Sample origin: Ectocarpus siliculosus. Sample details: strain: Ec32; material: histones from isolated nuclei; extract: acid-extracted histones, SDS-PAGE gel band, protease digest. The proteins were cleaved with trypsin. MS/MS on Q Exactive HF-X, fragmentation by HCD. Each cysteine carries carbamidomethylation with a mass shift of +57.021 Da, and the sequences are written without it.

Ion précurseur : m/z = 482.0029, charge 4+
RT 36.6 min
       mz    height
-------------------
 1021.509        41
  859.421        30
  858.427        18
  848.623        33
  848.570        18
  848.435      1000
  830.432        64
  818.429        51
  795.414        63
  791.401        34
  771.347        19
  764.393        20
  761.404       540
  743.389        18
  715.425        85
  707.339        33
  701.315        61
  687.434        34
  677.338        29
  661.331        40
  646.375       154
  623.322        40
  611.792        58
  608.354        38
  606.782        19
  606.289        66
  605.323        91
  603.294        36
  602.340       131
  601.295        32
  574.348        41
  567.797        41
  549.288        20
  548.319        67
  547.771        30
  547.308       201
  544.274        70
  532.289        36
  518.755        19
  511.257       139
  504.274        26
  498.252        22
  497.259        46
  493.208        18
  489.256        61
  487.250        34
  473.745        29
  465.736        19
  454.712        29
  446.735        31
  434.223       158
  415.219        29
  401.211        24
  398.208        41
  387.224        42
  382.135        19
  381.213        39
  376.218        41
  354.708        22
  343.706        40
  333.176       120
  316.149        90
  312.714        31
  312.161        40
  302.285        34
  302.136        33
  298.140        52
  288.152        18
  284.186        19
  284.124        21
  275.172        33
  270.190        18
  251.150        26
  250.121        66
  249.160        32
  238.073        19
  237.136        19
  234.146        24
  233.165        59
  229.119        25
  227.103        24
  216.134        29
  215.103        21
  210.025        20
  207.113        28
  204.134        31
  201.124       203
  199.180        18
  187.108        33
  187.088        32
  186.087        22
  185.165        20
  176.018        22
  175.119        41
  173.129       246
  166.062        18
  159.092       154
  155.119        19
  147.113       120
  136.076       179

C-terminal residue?
K, that is, lysine.

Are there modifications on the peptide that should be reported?
No, there is none to report.

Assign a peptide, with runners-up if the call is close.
{"IHRETTGPELWTQTAGK": "99%"}

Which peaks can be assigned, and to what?
147.113: y1; 204.134: y2; 275.172: y3; 376.218: y4; 504.274: y5; 605.323: y6; 791.401: y7; 251.150: b2; 795.414: b7; 398.208: b7^2; 446.735: b8^2; 1021.509: b9; 511.257: b9^2; 567.797: b10^2; 187.108: y2-NH3; 487.250: y5-NH3; 159.092: W immonium

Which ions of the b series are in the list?
b2, b7, b8, b9 and b10.

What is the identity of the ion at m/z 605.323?
Ion y6 is the peak at m/z 605.323: the last 6 residues (TQTAGK), charge 1+.

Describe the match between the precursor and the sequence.
theoretical_mz=482.0023; error=+1.2 ppm.